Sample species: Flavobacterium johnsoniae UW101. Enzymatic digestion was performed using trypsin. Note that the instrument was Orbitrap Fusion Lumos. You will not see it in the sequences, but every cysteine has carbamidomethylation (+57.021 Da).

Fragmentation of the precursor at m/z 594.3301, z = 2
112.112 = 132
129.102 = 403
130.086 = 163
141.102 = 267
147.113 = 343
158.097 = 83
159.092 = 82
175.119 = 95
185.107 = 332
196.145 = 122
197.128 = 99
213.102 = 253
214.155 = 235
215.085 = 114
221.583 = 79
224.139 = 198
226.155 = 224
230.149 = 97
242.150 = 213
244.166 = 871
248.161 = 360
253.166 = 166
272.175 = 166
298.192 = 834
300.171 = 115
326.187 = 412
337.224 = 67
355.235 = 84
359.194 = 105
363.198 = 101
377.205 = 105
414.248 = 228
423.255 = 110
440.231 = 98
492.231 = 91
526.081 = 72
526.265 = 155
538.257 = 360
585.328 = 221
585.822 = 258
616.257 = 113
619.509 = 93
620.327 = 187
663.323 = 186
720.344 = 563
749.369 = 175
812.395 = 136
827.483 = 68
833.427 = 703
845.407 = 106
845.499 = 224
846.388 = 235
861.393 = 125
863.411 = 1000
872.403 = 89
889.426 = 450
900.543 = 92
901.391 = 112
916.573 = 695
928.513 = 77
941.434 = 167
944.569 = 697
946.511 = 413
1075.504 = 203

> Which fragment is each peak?
y1	175.12
y3	363.20
y4	526.27
y5	663.32
y6	720.34
y7	833.43
y8	946.51
b2	242.15
b3	355.24
b2-H2O	224.14
b3-H2O	337.22
a2	214.16
precursor-H2O(2+)	585.33
precursor-NH3(2+)	585.82

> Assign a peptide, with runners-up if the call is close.
QLILGHYSTR
Match confidence: 99%
Other possibilities: none found

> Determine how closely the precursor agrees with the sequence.
The expected m/z is 594.3302, making the error -0.2 ppm.

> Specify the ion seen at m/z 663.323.
The ion observed at m/z 663.323 is y5. It represents the last 5 residues (HYSTR), charge 1+.

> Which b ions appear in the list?
b2 and b3.